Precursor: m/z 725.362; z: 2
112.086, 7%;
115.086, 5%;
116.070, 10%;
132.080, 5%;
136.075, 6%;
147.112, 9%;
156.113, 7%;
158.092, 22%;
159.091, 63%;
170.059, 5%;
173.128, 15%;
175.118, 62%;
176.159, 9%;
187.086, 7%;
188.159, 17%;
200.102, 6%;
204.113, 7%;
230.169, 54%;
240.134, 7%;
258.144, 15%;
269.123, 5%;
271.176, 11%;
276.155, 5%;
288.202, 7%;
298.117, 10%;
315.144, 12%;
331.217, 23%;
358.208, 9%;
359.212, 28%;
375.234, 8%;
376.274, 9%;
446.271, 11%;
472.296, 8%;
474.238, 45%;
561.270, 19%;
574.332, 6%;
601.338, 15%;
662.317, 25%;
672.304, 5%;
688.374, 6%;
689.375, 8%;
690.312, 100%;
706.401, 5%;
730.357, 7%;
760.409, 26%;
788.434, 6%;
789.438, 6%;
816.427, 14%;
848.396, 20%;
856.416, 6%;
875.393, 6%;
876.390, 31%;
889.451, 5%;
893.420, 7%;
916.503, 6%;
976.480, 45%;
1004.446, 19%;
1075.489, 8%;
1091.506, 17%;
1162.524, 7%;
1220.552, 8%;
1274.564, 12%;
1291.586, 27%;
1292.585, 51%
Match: (+229.16)-EDSEWQASLR
P(correct): 99%
Modifications: a TMT 6/10/11-plex tag on the N-terminus
Matched intensity: 66%
Bond coverage: 9 of 9
Fragment ions: y1 = 175.118 | y2 = 288.202 | y3 = 375.234 | y4 = 446.271 | y5 = 574.332 | y6 = 760.409 | y7 = 889.451 | y8 = 976.480 | y9 = 1091.506 | b1 = 359.212 | b2 = 474.238 | b3 = 561.270 | b4 = 690.312 | b5 = 876.390 | b6 = 1004.446 | b7 = 1075.489 | b8 = 1162.524 | y1-NH3 = 158.092 | y2-NH3 = 271.176 | y3-NH3 = 358.208 | b4-H2O = 672.304 | a1 = 331.217 | a4 = 662.317 | a5 = 848.396 | QA internal = 200.102 | WQ internal = 315.144 | imm R-NH3 = 112.086 | imm W = 159.091 | whole tag = 230.169

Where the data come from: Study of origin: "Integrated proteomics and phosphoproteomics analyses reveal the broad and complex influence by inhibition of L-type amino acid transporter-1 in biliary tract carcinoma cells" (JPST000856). The sample comes from Homo sapiens. Sample details: strain: KKU-100; material: biliary tract cancer cells; extract: whole proteome. enzyme=trypsin. Analysis was carried out on Q Exactive.